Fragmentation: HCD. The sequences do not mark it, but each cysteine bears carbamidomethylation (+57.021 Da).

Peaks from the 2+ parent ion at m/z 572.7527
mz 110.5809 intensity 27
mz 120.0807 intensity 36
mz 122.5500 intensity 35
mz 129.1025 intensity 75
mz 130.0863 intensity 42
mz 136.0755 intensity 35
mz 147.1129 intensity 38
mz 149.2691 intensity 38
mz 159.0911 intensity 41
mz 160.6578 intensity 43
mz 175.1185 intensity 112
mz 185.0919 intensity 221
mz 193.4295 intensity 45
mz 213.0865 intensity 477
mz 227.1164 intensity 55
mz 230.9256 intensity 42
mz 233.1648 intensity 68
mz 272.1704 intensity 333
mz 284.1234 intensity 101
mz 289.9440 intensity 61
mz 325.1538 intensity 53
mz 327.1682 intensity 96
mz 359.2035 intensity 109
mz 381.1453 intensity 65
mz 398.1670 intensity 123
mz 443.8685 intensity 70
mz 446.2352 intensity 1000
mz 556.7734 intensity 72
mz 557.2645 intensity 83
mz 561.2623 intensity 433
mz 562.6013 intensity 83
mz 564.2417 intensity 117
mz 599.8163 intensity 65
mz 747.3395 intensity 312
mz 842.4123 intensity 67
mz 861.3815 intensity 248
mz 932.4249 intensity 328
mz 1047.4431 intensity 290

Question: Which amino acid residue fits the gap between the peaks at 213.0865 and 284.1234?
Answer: The residue mass of alanine (A) is 71.0371, which matches the gap of 71.0369.

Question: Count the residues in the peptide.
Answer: It contains 10 residues.

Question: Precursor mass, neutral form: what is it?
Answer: (m/z − 1.00728) × 2 = 1143.491 Da.

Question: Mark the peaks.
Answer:
446.2352,y4
213.0865,b2
561.2623,y5
932.4249,y8
747.3395,y6
1047.4431,y9
861.3815,y7
185.0919,a2
398.1670,b4
564.2417,precursor-NH3++
175.1185,y1
359.2035,y3
284.1234,b3
159.0911,Imm-W

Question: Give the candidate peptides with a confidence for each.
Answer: PDANWDSPSR
Estimated confidence: near certain, 99%

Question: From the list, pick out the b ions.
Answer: b2, b3 and b4.

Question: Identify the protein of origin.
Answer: AF4/FMR2 family member 4 (AFF4, Q9UHB7), residues 216 to 225.

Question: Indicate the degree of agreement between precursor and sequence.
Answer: The mass error is -3.2 ppm, as the calculated m/z is 572.7545.

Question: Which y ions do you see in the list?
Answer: y1, y3, y4, y5, y6, y7, y8 and y9.